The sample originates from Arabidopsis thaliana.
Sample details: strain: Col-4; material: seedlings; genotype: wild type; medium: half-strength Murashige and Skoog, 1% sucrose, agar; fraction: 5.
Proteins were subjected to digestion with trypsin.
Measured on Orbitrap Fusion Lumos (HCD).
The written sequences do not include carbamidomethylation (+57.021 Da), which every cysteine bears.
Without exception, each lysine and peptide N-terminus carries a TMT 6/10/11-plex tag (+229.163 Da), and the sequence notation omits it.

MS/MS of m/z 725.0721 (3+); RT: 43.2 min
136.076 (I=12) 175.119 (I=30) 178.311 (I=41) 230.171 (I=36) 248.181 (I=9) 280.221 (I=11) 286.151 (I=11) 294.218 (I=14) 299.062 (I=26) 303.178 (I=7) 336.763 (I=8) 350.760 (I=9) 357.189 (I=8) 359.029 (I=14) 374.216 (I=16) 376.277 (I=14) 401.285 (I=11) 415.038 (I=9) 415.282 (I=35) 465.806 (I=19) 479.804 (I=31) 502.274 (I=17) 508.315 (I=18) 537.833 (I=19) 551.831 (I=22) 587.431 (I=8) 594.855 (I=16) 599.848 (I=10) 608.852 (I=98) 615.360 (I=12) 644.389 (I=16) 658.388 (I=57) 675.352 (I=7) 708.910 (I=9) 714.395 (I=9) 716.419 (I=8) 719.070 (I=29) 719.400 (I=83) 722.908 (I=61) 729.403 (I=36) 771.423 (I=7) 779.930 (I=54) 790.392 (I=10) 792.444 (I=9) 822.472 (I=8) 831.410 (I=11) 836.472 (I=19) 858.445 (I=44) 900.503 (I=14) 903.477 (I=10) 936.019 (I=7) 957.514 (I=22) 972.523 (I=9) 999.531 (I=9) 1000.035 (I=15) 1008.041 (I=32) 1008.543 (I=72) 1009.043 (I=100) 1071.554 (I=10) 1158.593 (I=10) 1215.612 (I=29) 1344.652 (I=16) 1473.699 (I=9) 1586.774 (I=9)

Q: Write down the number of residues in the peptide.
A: Length: 15 residues.

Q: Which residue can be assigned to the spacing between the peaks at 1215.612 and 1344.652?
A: Observed 129.040, residue mass 129.043, matched to glutamate (E).

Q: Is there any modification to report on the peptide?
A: No reportable modification.

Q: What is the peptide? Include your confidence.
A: KLEEGSNVENLQAQR [secure]

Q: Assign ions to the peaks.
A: 175.119 y1, 230.171 intact tag, 286.151 y2-NH3, 294.218 b1²⁺, 303.178 y2, 350.760 b2²⁺, 357.189 y3-NH3, 374.216 y3, 415.282 b3²⁺, 479.804 b4²⁺, 502.274 y4, 508.315 b5²⁺, 551.831 b6²⁺, 587.431 b1, 599.848 b7-H2O²⁺, 608.852 b7²⁺, 615.360 y5, 658.388 b8²⁺, 714.395 b9-NH3²⁺, 719.070 precursor-H2O³⁺, 719.400 precursor-NH3³⁺, 722.908 b9²⁺, 729.403 y6, 771.423 b10-NH3²⁺, 779.930 b10²⁺, 836.472 b11²⁺, 858.445 y7, 900.503 b12²⁺, 936.019 b13²⁺, 957.514 y8, 1071.554 y9, 1158.593 y10, 1215.612 y11, 1344.652 y12, 1473.699 y13, 1586.774 y14

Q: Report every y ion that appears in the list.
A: y1, y2, y3, y4, y5, y6, y7, y8, y9, y10, y11, y12, y13 and y14.

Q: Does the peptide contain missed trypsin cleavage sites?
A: 1 in total, after K1.

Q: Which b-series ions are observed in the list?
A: b1, b2, b3, b4, b5, b6, b7, b8, b9, b10, b11, b12 and b13.